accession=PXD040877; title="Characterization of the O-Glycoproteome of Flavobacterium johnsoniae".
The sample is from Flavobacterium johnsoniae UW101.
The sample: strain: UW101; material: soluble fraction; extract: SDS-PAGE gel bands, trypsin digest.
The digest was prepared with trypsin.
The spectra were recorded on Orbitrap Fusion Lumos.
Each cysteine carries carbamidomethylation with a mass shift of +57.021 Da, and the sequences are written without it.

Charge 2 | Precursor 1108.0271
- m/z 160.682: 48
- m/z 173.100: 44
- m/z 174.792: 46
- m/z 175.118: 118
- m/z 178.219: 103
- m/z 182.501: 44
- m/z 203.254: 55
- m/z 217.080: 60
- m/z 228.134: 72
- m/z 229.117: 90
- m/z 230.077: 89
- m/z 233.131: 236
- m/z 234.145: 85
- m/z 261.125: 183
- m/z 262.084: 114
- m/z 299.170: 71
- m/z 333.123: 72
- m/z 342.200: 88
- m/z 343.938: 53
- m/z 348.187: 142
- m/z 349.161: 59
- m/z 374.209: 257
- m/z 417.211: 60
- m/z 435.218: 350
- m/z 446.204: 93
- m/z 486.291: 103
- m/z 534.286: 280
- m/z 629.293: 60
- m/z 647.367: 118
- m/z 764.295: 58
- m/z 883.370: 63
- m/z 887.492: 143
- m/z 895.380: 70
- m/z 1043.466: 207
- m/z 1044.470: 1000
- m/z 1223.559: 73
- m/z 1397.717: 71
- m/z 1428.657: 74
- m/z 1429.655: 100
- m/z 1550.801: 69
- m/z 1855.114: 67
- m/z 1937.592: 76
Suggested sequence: LDIANM[Oxidation]LYDTCELIVSNSK (90%)
Modified residues: oxidation on M6
Molecular formula: C94H155N23O34S2
Calculated mass: 2214.0548 Da
Mass error: -6.8 ppm
Matched intensity: 31%
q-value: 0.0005
From protein: Protein translocase subunit SecA (secA, A5F9W6)
Neutral mass: 2214.040 Da
Order not fixed by the main ion series: L1-D2, A4-L7, Y8-L13, S18-K19
Annotation: [(229.117, "b2"), (234.145, "y2"), (299.170, "IAN internal"), (333.123, "ANM[Oxidation] internal"), (342.200, "b3"), (348.187, "y3"), (417.211, "y4-18"), (435.218, "y4"), (446.204, "IANM[Oxidation] internal"), (534.286, "y5"), (647.367, "y6"), (1428.657, "y12"), (1429.655, "y12+i")]